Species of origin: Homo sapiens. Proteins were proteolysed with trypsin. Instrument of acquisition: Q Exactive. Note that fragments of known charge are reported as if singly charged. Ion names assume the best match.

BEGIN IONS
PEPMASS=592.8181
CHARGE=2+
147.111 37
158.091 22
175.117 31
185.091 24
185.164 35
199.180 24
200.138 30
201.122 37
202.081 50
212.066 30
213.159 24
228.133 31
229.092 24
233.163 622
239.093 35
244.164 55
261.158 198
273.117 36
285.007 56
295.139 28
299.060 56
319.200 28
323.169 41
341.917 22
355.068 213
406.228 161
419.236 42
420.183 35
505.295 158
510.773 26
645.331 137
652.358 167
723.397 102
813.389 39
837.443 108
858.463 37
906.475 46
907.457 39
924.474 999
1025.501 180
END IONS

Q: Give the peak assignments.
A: 147.111 is y1, 200.138 is y2-H2O, 201.122 is y2-NH3, 202.081 is internal-SN, 233.163 is a2, 261.158 is b2, 273.117 is internal-SNA, 319.200 is y3, 406.228 is y4, 420.183 is internal-SNAF, 505.295 is y5, 510.773 is y10-NH3(2+), 652.358 is y6, 723.397 is y7, 837.443 is y8, 906.475 is y9-H2O, 907.457 is y9-NH3, 924.474 is y9

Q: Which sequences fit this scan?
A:
1. FLSNAFVSTAK 99%

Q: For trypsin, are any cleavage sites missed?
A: No missed cleavages.

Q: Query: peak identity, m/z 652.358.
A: The signal at m/z 652.358 corresponds to y6, namely the last 6 residues (FVSTAK), charge 1+.